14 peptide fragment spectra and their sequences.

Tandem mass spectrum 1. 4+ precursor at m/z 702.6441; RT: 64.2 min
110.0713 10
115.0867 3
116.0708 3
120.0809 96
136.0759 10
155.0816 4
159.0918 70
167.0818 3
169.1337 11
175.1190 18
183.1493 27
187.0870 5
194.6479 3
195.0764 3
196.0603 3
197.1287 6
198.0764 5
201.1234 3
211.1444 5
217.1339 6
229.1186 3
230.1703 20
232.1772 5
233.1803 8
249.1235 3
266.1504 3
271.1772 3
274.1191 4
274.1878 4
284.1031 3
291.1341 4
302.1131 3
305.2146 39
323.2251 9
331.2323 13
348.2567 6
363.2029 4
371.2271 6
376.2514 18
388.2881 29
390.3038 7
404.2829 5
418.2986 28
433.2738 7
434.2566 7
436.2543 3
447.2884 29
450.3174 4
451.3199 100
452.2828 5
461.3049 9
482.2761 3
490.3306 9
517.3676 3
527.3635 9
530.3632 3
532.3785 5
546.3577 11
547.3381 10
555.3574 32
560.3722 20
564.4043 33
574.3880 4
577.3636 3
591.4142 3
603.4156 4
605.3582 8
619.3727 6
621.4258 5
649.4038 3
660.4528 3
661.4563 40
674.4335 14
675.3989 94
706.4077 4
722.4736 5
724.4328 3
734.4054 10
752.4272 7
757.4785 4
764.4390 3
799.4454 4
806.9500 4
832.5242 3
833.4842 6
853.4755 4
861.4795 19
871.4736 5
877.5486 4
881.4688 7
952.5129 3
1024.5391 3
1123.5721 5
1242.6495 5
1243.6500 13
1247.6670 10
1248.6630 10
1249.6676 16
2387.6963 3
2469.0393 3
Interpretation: (tmtpro)-AAIDWFDGK(tmtpro)EFSGNPIK(tmtpro) 99%
Mods: a TMTpro tag on the N-terminus, a TMTpro tag on K9 and a TMTpro tag on K17
Calculated monoisotopic mass: 2806.5476 Da
Fragment ions:
120.0809	imm F
159.0918	imm W
183.1493	int(PI-CO)
201.1234	int(ID-CO)
211.1444	int(PI)
229.1186	int(ID)
274.1191	int(DW-CO)
302.1131	int(DW)
305.2146	intact tag
331.2323	y3++
348.2567	a1
376.2514	b1
447.2884	b2
451.3199	y1
490.3306	int(GK(tmtpro))
532.3785	a3
560.3722	b3
564.4043	y2
605.3582	int(DGK(tmtpro))
619.3727	int(GK(tmtpro)E)
661.4563	y3
675.3989	b4
734.4054	int(DGK(tmtpro)E)
752.4272	int(FDGK(tmtpro))
806.9500	b9++
832.5242	y5
833.4842	a5
861.4795	b5
871.4736	b10++
1123.5721	b7

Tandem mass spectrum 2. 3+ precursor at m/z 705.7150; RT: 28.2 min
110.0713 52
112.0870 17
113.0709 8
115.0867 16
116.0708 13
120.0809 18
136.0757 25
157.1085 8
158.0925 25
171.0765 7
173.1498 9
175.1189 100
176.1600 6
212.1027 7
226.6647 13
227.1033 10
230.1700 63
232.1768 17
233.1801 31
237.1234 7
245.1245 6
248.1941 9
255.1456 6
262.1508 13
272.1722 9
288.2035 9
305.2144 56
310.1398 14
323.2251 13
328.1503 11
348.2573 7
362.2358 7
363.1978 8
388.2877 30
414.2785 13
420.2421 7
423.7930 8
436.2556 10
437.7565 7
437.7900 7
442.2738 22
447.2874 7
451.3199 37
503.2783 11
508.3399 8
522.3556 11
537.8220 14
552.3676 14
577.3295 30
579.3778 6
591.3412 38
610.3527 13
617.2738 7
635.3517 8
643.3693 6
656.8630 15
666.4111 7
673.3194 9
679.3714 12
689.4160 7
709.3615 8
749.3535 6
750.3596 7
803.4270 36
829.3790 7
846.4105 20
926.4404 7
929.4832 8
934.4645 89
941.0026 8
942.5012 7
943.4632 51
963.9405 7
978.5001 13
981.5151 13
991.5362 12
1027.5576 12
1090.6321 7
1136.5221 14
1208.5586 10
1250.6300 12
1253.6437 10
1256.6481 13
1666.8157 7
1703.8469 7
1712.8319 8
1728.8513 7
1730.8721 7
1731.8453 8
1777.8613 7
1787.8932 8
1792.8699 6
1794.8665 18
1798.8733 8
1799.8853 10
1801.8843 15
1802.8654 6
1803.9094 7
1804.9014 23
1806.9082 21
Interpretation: (tmtpro)-GK(tmtpro)NASDMPETITSR 99%
Mods: a TMTpro tag on the N-terminus and a TMTpro tag on K2
Calculated monoisotopic mass: 2114.1287 Da
Fragment ions:
112.0870	imm R-NH3
157.1085	y1-H2O
158.0925	y1-NH3
175.1189	y1
245.1245	y2-NH3
262.1508	y2
305.2144	intact tag
310.1398	int(PET-H2O)
328.1503	int(PET)
362.2358	b1
363.1978	y3
577.3295	y5
591.3412	b6++
656.8630	b7++
803.4270	y7
934.4645	y8
1136.5221	y10

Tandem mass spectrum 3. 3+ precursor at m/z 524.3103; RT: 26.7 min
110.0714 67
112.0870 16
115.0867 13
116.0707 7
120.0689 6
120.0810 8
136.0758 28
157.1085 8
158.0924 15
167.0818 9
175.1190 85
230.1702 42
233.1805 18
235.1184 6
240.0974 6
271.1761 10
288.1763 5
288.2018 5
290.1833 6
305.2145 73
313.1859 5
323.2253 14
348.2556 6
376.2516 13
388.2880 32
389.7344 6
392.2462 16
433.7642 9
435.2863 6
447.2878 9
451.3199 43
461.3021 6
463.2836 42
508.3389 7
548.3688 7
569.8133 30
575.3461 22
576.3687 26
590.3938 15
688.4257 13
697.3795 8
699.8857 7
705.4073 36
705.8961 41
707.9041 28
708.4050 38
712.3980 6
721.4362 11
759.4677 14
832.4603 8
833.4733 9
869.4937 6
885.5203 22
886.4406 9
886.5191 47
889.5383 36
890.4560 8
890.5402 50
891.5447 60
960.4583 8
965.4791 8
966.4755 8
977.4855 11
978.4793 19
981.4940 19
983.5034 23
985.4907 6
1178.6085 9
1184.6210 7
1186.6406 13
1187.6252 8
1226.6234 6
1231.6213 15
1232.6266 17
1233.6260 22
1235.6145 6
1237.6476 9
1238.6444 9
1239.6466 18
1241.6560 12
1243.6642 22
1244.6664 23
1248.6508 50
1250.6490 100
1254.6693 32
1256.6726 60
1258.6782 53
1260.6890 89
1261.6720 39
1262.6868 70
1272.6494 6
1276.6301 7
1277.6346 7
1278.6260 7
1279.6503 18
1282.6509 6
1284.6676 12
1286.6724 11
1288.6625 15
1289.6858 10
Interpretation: (tmtpro)-SALEQMRK(tmtpro) 90%
Mods: a TMTpro tag on the N-terminus and a TMTpro tag on K8
Calculated monoisotopic mass: 1569.9158 Da
Fragment ions:
112.0870	imm R-NH3
305.2145	intact tag
392.2462	b1
433.7642	y4++
435.2863	a2
451.3199	y1
463.2836	b2
548.3688	a3
576.3687	b3
590.3938	y2-NH3
705.4073	b4
721.4362	y3-NH3
833.4733	b5

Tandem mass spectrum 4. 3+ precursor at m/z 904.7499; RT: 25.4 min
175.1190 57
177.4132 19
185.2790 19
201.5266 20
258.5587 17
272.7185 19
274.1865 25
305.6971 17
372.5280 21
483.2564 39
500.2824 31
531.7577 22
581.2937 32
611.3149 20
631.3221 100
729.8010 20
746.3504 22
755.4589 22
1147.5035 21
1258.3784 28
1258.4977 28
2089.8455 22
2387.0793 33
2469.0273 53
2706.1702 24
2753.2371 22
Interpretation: (tmtpro)-DRNENEVESTSSANEDMPVER 90%
Mods: a TMTpro tag on the N-terminus
Calculated monoisotopic mass: 2711.2265 Da
Fragment ions:
175.1190	y1
483.2564	y4-NH3
500.2824	y4
531.7577	b6++
581.2937	b7++
631.3221	y5
746.3504	y6
1147.5035	y10

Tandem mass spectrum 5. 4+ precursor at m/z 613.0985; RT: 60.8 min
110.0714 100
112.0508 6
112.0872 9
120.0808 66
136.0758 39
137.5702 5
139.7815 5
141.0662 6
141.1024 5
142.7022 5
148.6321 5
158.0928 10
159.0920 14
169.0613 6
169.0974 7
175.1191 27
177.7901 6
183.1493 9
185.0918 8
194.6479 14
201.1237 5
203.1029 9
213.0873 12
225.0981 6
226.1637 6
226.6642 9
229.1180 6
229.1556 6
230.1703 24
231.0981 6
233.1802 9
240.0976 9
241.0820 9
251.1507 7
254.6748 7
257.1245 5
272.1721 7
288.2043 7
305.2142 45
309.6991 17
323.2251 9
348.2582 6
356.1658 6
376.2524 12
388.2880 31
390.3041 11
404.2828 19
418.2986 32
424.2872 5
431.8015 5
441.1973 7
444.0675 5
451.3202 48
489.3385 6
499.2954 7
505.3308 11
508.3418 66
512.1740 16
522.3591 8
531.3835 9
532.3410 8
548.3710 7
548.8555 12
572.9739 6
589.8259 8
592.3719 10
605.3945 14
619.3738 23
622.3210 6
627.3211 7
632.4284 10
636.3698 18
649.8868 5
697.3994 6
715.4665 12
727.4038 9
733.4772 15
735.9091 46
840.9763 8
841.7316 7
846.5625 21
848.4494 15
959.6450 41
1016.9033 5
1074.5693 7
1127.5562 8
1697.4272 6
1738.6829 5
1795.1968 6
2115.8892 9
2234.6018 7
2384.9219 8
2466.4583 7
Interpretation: (tmtpro)-LLTTILHSDGDLTEQGK(tmtpro) 99%
Mods: a TMTpro tag on the N-terminus and a TMTpro tag on K17
Calculated monoisotopic mass: 2448.3721 Da
Fragment ions:
110.0714	imm H
226.1637	y1++
254.6748	y2++
305.2142	intact tag
390.3041	a1
418.2986	b1
451.3202	y1
508.3418	y2
531.3835	b2
548.8555	b7++
572.9739	y13+++
592.3719	b8++
619.3738	y3-NH3
632.4284	b3
649.8868	b9++
715.4665	b4-H2O
733.4772	b4
735.9091	b11++
846.5625	b5
959.6450	b6

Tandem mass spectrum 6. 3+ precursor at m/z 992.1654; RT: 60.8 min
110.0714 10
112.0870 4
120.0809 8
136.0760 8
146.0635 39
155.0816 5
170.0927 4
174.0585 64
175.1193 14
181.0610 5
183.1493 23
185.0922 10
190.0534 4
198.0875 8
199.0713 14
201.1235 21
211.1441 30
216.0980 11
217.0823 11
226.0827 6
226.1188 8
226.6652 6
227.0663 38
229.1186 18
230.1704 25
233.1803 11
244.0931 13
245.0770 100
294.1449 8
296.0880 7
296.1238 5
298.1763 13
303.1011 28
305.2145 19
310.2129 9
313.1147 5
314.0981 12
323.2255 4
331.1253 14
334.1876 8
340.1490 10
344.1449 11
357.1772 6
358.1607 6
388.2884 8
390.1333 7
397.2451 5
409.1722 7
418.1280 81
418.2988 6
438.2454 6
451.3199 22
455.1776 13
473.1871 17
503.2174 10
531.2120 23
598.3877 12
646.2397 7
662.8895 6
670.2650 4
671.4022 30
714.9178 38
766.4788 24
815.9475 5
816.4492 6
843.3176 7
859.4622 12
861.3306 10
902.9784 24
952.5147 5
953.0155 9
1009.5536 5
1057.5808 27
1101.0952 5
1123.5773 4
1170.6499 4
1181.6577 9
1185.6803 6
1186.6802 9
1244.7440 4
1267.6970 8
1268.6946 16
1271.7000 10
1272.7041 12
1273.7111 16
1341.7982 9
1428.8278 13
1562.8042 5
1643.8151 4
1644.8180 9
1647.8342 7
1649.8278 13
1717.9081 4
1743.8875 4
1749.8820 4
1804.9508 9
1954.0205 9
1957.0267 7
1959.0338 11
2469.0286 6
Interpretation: (ac)-MEDLDQSPLVSSSDSPPRPQPAFK(tmtpro) 99%
Mods: acetylation on the N-terminus and a TMTpro tag on K24
Calculated monoisotopic mass: 2973.4714 Da
Fragment ions:
112.0870	imm R-NH3
120.0809	imm F
146.0635	a1
174.0585	b1
298.1763	int(SPL)
303.1011	b2
305.2145	intact tag
310.2129	int(PLV)
313.1147	int(DQS-H2O)
331.1253	int(DQS)
340.1490	int(EDL-H2O)
344.1449	int(DLD)
357.1772	int(LDQ)
358.1607	int(EDL)
390.1333	a3
397.2451	int(SPLV)
418.1280	b3
438.2454	int(SPPR)
451.3199	y1
473.1871	int(EDLD)
503.2174	a4
531.2120	b4
598.3877	y2
646.2397	b5
662.8895	y9-NH3++
671.4022	y9++
714.9178	y10++
766.4788	y4
815.9475	y12++
816.4492	y12++ isotope
843.3176	b7-H2O
859.4622	y13++
861.3306	b7
902.9784	y14++
952.5147	y15++
953.0155	y15++ isotope
1057.5808	y17++
1101.0952	y18++
1244.7440	y8
1341.7982	y9
1428.8278	y10
1717.9081	y13
1804.9508	y14

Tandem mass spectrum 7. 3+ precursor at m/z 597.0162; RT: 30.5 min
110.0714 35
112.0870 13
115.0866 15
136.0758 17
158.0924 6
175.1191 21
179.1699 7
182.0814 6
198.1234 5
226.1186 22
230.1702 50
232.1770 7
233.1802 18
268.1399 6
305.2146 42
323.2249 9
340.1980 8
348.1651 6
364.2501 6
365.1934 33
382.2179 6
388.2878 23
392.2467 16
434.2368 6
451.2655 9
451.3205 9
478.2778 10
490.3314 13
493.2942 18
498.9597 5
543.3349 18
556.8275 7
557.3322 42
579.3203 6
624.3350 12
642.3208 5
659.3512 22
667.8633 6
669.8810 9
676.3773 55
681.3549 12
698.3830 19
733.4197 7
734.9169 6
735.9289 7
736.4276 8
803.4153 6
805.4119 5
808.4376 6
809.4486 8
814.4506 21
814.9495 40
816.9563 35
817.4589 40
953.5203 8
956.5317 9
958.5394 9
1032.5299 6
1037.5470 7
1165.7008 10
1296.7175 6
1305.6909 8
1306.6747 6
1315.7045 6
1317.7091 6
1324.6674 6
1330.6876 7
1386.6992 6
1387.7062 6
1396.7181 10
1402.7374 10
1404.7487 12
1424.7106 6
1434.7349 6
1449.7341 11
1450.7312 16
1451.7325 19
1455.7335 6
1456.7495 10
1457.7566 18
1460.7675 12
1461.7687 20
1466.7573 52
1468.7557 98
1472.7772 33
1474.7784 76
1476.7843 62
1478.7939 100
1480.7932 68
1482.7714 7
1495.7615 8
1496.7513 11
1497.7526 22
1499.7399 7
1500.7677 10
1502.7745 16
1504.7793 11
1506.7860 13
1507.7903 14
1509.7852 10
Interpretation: (tmtpro)-STMGK(tmtpro)PQRLY 90%
Mods: a TMTpro tag on the N-terminus and a TMTpro tag on K5
Calculated monoisotopic mass: 1788.0213 Da
Fragment ions:
112.0870	imm R-NH3
136.0758	imm Y
182.0814	y1
305.2146	intact tag
364.2501	a1
392.2467	b1
434.2368	y3-NH3
451.2655	y3
493.2942	b2
557.3322	b5++
579.3203	y4
624.3350	b3
659.3512	y5-NH3
669.8810	b7++
676.3773	y5
681.3549	b4
1165.7008	y7

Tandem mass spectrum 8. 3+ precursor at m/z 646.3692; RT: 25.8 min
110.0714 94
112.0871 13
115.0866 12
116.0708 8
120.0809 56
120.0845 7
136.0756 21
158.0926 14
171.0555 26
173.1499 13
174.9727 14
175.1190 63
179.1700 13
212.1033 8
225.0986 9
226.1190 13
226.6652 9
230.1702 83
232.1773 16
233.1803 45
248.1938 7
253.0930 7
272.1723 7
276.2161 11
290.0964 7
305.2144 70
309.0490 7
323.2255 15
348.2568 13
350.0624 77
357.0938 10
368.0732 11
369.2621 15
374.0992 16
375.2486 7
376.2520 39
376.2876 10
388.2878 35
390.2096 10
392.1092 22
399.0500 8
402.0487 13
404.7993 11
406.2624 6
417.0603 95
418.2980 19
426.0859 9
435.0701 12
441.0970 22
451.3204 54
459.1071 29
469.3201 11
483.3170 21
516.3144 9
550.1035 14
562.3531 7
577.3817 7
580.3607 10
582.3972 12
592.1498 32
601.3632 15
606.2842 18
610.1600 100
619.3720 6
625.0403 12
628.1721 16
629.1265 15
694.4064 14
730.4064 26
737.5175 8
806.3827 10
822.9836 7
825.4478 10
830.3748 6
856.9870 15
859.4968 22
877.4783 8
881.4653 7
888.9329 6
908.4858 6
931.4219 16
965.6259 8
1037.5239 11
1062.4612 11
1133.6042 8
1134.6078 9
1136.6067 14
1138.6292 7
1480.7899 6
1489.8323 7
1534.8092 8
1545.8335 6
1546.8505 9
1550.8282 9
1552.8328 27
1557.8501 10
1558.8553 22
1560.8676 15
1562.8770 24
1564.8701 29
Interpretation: (tmtpro)-K(tmtpro)VEM(ox)MNEK(tmtpro) 85%
Mods: a TMTpro tag on the N-terminus, a TMTpro tag on K1, oxidation on M4 and a TMTpro tag on K8
Calculated monoisotopic mass: 1936.0943 Da
Fragment ions:
305.2144	intact tag
369.2621	b1++
451.3204	y1
483.3170	b3++
562.3531	y2-H2O
580.3607	y2
625.0403	prec-CH4SO+++
694.4064	y3
737.5175	b1
825.4478	y4
908.4858	y5-CH4SO
965.6259	b3
1037.5239	y6-CH4SO

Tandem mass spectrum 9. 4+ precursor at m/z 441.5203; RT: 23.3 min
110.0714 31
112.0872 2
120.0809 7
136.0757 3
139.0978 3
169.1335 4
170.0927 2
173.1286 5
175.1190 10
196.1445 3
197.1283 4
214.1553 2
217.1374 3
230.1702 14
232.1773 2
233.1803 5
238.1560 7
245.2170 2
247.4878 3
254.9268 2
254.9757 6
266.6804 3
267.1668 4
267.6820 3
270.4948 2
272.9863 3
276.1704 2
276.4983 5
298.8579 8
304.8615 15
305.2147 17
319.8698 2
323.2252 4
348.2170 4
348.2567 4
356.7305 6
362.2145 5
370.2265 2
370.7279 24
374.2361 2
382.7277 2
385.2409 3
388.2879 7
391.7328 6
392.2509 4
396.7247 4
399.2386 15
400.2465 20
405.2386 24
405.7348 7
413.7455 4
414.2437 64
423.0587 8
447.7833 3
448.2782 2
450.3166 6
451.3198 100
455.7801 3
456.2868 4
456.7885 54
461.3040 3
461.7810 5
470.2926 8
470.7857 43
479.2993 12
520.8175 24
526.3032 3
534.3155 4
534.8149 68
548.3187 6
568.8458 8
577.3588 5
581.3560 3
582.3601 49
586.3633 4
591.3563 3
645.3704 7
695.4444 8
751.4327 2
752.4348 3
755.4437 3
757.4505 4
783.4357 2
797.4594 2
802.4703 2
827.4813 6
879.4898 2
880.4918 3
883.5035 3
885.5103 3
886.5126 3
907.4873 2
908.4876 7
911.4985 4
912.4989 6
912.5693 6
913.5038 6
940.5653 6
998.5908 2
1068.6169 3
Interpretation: (tmtpro)-ARAHSIQIMK(tmtpro) 99%
Mods: a TMTpro tag on the N-terminus and a TMTpro tag on K10
Calculated monoisotopic mass: 1762.0533 Da
Fragment ions:
110.0714	imm H
112.0872	imm R-NH3
247.4878	b4+++
266.6804	b2++
276.4983	b5+++
305.2147	intact tag
348.2567	a1
362.2145	b4-NH3++
370.7279	b4++
405.2386	b5-H2O++
405.7348	b5-NH3++
414.2437	b5++
451.3198	y1
461.7810	b6-H2O++
470.7857	b6++
526.3032	b7-NH3++
534.8149	b7++
582.3601	y2
586.3633	b3-NH3
591.3563	b8++
695.4444	y3
827.4813	b5
912.5693	a6
940.5653	b6
1068.6169	b7

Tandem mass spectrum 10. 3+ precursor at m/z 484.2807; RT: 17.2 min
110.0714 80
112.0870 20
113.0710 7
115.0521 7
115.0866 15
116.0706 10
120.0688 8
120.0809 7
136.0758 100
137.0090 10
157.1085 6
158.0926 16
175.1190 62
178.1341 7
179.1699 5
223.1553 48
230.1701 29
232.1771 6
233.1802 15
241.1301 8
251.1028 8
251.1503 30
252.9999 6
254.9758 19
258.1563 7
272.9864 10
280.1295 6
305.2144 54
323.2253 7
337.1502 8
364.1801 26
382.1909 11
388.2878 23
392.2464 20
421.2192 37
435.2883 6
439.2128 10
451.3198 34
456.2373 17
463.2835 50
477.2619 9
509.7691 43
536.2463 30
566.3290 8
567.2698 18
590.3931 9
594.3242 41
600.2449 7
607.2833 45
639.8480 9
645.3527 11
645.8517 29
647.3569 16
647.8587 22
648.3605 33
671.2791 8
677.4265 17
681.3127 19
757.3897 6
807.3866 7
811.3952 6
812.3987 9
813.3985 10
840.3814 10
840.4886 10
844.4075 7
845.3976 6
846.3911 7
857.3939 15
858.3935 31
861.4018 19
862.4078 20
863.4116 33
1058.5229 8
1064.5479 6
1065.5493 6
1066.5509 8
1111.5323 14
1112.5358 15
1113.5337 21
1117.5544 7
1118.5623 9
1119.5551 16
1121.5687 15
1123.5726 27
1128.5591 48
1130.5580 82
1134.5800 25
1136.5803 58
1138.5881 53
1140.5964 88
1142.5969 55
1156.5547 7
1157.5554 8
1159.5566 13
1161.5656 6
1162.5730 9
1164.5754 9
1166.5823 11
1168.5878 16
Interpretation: (tmtpro)-SAMYSRK(tmtpro) 90%
Mods: a TMTpro tag on the N-terminus and a TMTpro tag on K7
Calculated monoisotopic mass: 1449.8259 Da
Fragment ions:
112.0870	imm R-NH3
136.0758	imm Y
305.2144	intact tag
392.2464	b1
435.2883	a2
451.3198	y1
463.2835	b2
566.3290	a3
590.3931	y2-NH3
594.3242	b3
677.4265	y3-NH3
757.3897	b4
840.4886	y4-NH3

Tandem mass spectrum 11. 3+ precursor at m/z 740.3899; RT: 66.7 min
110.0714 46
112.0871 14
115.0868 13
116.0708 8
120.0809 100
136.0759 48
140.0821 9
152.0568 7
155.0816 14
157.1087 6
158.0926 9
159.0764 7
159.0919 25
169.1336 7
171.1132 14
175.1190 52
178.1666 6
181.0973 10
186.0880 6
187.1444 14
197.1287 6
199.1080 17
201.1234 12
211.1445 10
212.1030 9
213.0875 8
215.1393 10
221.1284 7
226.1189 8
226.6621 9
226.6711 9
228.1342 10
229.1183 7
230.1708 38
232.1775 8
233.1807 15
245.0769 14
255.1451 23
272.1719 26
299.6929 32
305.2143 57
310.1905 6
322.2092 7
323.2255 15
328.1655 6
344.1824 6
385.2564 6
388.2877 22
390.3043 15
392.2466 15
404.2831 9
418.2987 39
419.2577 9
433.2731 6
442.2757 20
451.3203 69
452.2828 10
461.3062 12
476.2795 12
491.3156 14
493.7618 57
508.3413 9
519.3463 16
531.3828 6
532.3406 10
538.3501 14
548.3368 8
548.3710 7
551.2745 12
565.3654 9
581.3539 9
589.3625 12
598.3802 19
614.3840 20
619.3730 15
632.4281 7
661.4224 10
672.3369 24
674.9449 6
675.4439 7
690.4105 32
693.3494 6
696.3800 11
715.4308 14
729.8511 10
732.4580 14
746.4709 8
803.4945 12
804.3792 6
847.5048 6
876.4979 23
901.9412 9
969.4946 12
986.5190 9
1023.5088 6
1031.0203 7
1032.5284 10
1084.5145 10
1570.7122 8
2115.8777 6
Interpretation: (tmtpro)-LTLEDLEDSWDRGIPR 99%
Mods: a TMTpro tag on the N-terminus
Calculated monoisotopic mass: 2218.1555 Da
Fragment ions:
112.0871	imm R-NH3
157.1087	y1-H2O
158.0926	y1-NH3
159.0919	imm W
175.1190	y1
255.1451	y2-NH3
272.1719	y2
299.6929	y5++
305.2143	intact tag
344.1824	int(TLE)
385.2564	y3
390.3043	a1
418.2987	b1
442.2757	y4
493.7618	y8++
519.3463	b2
551.2745	y9++
581.3539	y5-NH3
598.3802	y5
632.4281	b3
672.3369	y11++
696.3800	y6-NH3
729.8511	y12++
876.4979	b5
969.4946	y8-NH3
986.5190	y8
1084.5145	y9-NH3
1570.7122	y13-NH3

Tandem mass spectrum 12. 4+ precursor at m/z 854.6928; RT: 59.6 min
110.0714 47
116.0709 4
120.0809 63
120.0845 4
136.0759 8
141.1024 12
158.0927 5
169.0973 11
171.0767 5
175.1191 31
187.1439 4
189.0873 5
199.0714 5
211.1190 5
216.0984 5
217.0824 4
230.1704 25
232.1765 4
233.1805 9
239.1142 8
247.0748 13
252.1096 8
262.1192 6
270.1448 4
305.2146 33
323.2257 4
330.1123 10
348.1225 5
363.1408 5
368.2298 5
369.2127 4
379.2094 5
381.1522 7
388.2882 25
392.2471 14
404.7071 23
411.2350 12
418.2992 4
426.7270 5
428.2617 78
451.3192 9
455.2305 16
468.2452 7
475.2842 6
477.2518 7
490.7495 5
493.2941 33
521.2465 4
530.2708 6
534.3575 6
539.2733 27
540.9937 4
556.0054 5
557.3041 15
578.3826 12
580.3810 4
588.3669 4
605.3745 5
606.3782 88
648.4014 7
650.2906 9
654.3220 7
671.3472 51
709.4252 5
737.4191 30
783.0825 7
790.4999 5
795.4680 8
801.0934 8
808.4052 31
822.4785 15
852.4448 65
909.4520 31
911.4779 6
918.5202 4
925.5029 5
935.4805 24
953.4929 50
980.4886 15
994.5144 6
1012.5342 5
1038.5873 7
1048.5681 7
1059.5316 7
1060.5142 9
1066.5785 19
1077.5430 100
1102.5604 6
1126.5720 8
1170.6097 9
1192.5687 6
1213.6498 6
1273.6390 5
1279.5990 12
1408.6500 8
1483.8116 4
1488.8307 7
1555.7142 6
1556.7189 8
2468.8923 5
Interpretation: (tmtpro)-STLMDTLFNTK(tmtpro)FESDPATHNEPGVR 99%
Mods: a TMTpro tag on the N-terminus and a TMTpro tag on K11
Calculated monoisotopic mass: 3414.7375 Da
Fragment ions:
110.0714	imm H
120.0809	imm F
141.1024	int(PA-CO)
158.0927	y1-NH3
169.0973	int(PA)
175.1191	y1
189.0873	int(DT-CO)
199.0714	int(DT-H2O)
211.1190	int(TH-CO)
216.0984	int(NT)
217.0824	int(DT)
239.1142	int(TH)
247.0748	int(MD)
252.1096	int(HN)
262.1192	int(FN)
270.1448	int(PAT)
305.2146	intact tag
330.1123	int(MDT-H2O)
348.1225	int(MDT)
363.1408	int(HNE-H2O)
381.1522	int(HNE)
392.2471	b1
404.7071	y7++
411.2350	y4-NH3
428.2617	y4
455.2305	y8++
475.2842	b2-H2O
490.7495	y9++
493.2941	b2
521.2465	int(PATHN)
530.2708	y10-H2O++
534.3575	int(TK(tmtpro))
539.2733	y10++
557.3041	y5
578.3826	a3
580.3810	int(K(tmtpro)F)
588.3669	b3-H2O
606.3782	b3
648.4014	int(NTK(tmtpro))
650.2906	int(PATHNE)
654.3220	y6-NH3
671.3472	y6
709.4252	a4
737.4191	b4
795.4680	int(FNTK(tmtpro))
808.4052	y7
852.4448	b5
909.4520	y8
925.5029	a6
935.4805	b6-H2O
953.4929	b6
980.4886	y9
994.5144	y15++
1038.5873	a7
1048.5681	b7-H2O
1059.5316	y10-H2O
1060.5142	y10-NH3
1066.5785	b7
1077.5430	y10
1192.5687	y11
1213.6498	b8
1279.5990	y12
1408.6500	y13
1555.7142	y14
1556.7189	y14 isotope

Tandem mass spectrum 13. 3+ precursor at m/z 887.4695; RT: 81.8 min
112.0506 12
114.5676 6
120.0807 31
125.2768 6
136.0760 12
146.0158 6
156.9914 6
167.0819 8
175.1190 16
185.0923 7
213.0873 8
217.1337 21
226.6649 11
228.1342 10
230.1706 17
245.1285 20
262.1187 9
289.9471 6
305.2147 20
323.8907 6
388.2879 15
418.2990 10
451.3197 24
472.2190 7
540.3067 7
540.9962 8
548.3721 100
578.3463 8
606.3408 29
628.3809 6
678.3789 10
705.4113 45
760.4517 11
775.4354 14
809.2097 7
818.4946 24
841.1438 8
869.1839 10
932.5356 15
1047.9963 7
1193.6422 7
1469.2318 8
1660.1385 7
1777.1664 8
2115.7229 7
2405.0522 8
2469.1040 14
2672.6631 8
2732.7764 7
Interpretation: (tmtpro)-DSVVLNFNPFMAFNPDPK(tmtpro) 90%
Mods: a TMTpro tag on the N-terminus and a TMTpro tag on K18
Calculated monoisotopic mass: 2659.3965 Da
Fragment ions:
120.0807	imm F
185.0923	int(PD-CO)
213.0873	int(PD)
217.1337	int(PF-CO)
228.1342	int(LN)
245.1285	int(PF)
262.1187	int(NF)
305.2147	intact tag
451.3197	y1
548.3721	y2
578.3463	a3
606.3408	b3
705.4113	b4
760.4517	y4
818.4946	b5
932.5356	b6
1193.6422	b8

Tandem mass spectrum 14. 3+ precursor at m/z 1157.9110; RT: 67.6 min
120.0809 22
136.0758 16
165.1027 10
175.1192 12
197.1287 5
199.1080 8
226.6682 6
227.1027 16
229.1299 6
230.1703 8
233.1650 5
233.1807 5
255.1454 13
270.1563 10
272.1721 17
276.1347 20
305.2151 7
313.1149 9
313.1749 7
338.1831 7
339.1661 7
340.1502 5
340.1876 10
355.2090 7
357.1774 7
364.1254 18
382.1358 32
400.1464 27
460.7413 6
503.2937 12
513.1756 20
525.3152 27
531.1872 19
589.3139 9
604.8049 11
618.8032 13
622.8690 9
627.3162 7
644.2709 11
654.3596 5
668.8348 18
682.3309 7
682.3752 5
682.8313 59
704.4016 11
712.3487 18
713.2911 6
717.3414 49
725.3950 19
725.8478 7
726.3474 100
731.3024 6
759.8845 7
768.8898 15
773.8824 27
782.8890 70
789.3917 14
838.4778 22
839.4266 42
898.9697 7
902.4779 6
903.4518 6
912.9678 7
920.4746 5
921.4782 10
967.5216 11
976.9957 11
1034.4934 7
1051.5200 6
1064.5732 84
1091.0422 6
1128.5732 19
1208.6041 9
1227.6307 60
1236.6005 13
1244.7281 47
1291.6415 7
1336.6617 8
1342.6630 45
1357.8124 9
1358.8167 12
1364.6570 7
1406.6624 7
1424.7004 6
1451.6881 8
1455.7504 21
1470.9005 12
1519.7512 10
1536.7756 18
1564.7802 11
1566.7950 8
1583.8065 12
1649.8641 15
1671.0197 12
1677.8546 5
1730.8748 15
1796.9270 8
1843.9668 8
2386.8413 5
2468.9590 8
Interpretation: (tmtpro)-QRDSEMGQQSLLFQIDYPEIAEGIM(ox)PR 99%
Mods: a TMTpro tag on the N-terminus and oxidation on M25
Calculated monoisotopic mass: 3470.7135 Da
Fragment ions:
120.0809	imm F
136.0758	imm Y
175.1192	y1
255.1454	y2-NH3
272.1721	y2
305.2151	intact tag
340.1876	int(PEI)
355.2090	y3-CH4SO
357.1774	int(QID)
460.7413	b5++
525.3152	y5-CH4SO
589.3139	y5
618.8032	b8++
654.3596	y6-CH4SO
682.8313	b9++
704.4016	b3
717.3414	b10-H2O++
725.3950	y7-CH4SO
726.3474	b10++
773.8824	b11-H2O++
782.8890	b11++
789.3917	y7
838.4778	y8-CH4SO
839.4266	b12++
902.4779	y8
903.4518	b5-NH3
912.9678	b13++
920.4746	b5
967.5216	y9-CH4SO
976.9957	b14++
1034.4934	b6-NH3
1051.5200	b6
1064.5732	y10-CH4SO
1091.0422	b16++
1128.5732	y10
1208.6041	a8
1227.6307	y11-CH4SO
1236.6005	b8
1291.6415	y11
1336.6617	a9
1342.6630	y12-CH4SO
1364.6570	b9
1406.6624	y12
1451.6881	b10
1455.7504	y13-CH4SO
1519.7512	y13
1536.7756	a11
1564.7802	b11
1583.8065	y14-CH4SO
1649.8641	a12
1677.8546	b12
1730.8748	y15-CH4SO
1843.9668	y16-CH4SO

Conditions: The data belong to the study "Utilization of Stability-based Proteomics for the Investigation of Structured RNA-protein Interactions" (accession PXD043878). The sample material stems from Homo sapiens. Proteolysis was carried out with trypsin. Recorded with HCD fragmentation (instrument: Orbitrap Exploris 480).